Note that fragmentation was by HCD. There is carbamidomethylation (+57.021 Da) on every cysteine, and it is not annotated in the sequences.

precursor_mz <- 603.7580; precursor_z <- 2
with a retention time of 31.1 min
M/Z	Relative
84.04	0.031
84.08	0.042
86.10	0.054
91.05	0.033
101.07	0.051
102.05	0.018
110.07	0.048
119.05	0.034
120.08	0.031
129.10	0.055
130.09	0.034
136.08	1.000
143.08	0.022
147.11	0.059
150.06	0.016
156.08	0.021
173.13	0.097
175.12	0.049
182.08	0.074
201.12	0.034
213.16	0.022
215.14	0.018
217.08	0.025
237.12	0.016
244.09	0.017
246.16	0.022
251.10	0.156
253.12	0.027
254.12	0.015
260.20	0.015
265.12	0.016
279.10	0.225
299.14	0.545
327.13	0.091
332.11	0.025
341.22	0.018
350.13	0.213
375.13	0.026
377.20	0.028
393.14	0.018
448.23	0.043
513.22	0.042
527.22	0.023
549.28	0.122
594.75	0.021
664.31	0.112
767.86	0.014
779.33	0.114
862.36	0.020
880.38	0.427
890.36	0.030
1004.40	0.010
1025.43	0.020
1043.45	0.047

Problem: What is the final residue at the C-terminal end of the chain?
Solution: Arginine (R).

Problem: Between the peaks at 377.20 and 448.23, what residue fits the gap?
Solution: A difference of 71.03 is observed; it matches alanine (A), residue mass 71.04.

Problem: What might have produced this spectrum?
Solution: YYTDDTAMAR (prob. 99%)

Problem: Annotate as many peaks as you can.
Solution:
175.12 → y1
246.16 → y2
377.20 → y3
448.23 → y4
549.28 → y5
664.31 → y6
779.33 → y7
880.38 → y8
1043.45 → y9
327.13 → b2
1025.43 → y9-18
513.22 → y9-18(2+)
299.14 → a2
594.75 → precursor-18(2+)
217.08 → int(TD)
237.12 → int(YT-28)
265.12 → int(YT)
332.11 → int(TDD)
136.08 → immonium Y

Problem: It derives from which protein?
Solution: ADP-ribosylhydrolase ARH3 (ADPRS, Q9NX46), residues 74 to 83.